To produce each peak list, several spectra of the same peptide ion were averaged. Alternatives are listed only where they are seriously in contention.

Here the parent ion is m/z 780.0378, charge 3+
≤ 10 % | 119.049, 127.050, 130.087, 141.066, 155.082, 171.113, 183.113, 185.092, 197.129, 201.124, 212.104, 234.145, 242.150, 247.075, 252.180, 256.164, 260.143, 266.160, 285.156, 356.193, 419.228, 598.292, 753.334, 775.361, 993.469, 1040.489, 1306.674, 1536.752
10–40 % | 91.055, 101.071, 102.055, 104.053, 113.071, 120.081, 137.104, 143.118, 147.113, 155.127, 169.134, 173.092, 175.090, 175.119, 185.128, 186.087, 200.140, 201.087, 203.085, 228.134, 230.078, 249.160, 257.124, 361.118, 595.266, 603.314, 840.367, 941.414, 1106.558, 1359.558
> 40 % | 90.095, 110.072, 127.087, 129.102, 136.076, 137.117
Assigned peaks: {"y1": 175.119, "y5": 595.266, "y7": 753.334, "y8": 840.367, "y9": 941.414, "y10": 1040.489, "y13": 1359.558, "b2": 260.143, "b7-H2O^2": 356.193, "imm E": 102.055, "imm M": 104.053, "imm H": 110.072, "imm Y": 136.076}
Sequences that fit:
1) MKAN[+0.9840]AVLLHSCEVTSGTPGCYR (0.90)
Mods: deamidation on N4
Share of listed intensity explained: 27%
Bonds covered: 8 of 21

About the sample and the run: Source species: Escherichia coli. For these spectra the fragmentation method was HCD.